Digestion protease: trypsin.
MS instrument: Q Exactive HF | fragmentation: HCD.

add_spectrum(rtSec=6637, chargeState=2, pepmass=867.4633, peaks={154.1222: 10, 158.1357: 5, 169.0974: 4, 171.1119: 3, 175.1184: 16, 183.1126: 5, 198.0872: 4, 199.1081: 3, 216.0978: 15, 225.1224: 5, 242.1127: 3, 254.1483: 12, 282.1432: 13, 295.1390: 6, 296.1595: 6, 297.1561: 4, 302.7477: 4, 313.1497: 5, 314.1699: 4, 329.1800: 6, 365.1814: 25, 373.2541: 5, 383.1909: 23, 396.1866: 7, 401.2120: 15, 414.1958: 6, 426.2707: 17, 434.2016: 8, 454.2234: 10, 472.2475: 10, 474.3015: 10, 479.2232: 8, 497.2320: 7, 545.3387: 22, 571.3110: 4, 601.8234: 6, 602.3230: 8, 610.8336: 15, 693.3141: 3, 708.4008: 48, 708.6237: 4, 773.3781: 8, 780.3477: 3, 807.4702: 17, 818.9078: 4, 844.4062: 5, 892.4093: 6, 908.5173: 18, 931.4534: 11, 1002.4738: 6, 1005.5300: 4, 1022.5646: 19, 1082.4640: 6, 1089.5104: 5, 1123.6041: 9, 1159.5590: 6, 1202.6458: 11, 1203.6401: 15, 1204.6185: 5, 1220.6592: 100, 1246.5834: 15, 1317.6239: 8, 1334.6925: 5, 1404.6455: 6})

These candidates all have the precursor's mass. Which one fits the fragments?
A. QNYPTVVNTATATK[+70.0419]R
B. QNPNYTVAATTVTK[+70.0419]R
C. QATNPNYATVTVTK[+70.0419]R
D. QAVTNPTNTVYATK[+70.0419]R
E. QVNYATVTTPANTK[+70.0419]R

(D)

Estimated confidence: 0.90
Fragment annotation: 175.1184: y1; 373.2541: y2; 474.3015: y3; 545.3387: y4; 708.4008: y5; 807.4702: y6; 908.5173: y7; 1022.5646: y8; 1123.6041: y9; 1220.6592: y10; 610.8336: y10 2+; 1334.6925: y11; 1005.5300: y8-NH3; 1202.6458: y10-H2O; 1203.6401: y10-NH3; 601.8234: y10-H2O 2+; 602.3230: y10-NH3 2+; 282.1432: b3-NH3; 383.1909: b4-NH3; 497.2320: b5-NH3; 171.1119: internal-AV; 198.0872: internal-TN-H2O; 199.1081: internal-PT; 216.0978: internal-TN; 295.1390: internal-TNP-H2O; 313.1497: internal-TNP; 414.1958: internal-TNPT